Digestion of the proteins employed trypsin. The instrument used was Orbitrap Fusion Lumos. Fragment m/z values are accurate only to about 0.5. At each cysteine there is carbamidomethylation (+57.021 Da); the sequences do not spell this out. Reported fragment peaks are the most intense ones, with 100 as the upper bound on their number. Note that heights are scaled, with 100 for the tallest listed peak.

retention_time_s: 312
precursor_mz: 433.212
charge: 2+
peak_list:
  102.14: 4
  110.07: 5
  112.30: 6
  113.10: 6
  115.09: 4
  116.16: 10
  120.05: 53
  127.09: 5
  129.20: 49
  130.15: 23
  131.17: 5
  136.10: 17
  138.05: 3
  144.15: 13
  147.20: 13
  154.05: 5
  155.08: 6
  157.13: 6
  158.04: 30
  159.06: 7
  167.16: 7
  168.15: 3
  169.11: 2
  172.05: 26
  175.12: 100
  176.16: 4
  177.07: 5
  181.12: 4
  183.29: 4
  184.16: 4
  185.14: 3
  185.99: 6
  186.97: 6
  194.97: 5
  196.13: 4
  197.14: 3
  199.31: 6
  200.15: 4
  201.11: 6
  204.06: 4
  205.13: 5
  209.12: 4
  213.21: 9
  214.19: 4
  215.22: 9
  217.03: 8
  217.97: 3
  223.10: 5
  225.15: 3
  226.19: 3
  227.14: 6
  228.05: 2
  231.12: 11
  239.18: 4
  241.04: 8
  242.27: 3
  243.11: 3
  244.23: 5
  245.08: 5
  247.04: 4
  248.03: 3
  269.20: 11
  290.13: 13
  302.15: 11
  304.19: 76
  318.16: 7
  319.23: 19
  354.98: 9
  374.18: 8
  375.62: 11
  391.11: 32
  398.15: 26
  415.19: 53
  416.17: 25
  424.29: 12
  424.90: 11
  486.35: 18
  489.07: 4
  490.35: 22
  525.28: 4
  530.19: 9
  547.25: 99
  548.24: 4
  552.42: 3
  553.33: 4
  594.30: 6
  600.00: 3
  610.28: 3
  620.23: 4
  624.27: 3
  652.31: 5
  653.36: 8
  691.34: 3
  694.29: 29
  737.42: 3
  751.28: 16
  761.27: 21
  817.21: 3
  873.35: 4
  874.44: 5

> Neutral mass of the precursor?
864.409 Da, where the mass equals 2 times (m/z − 1.00728).

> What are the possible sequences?
NGFGVSER
How sure: secure, 99%

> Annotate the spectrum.
120.05 imm. F, 144.15 a2, 154.05 b2-H2O, 155.08 b2-NH3, 157.13 y1-H2O, 158.04 y1-NH3, 172.05 b2, 175.12 y1, 302.15 b3-NH3, 304.19 y2, 319.23 b3, 374.18 y3-NH3, 391.11 y3, 424.29 prec-H2O^2, 490.35 y4, 547.25 y5, 548.24 y5 13C, 691.34 b7, 694.29 y6, 751.28 y7